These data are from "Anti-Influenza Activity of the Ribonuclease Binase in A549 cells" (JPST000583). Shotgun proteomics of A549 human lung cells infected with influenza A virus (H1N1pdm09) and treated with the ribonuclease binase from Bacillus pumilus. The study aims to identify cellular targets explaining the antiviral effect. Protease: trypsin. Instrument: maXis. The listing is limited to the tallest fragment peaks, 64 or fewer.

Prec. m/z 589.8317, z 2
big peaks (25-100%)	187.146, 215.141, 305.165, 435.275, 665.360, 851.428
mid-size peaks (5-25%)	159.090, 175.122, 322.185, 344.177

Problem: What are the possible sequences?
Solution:
  TLLWTELFR	near certain, 99%

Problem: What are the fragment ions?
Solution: 175.122 = y1 +R, 322.185 = y2 +F, 435.275 = y3 +L, 665.360 = y5 +TE, 851.428 = y6 +W, 215.141 = b2 +TL, 305.165 = y2-NH3, 187.146 = a2, 159.090 = imm. W

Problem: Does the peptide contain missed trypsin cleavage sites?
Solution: No site was missed.

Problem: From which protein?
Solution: NADH dehydrogenase [ubiquinone] iron-sulfur protein 8, mitochondrial (NDUFS8, O00217), residues 58 to 66.

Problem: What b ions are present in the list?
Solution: b2.

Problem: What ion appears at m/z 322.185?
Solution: m/z: 322.185 | Ion: y2 | Description: the last 2 residues (FR), charge 1+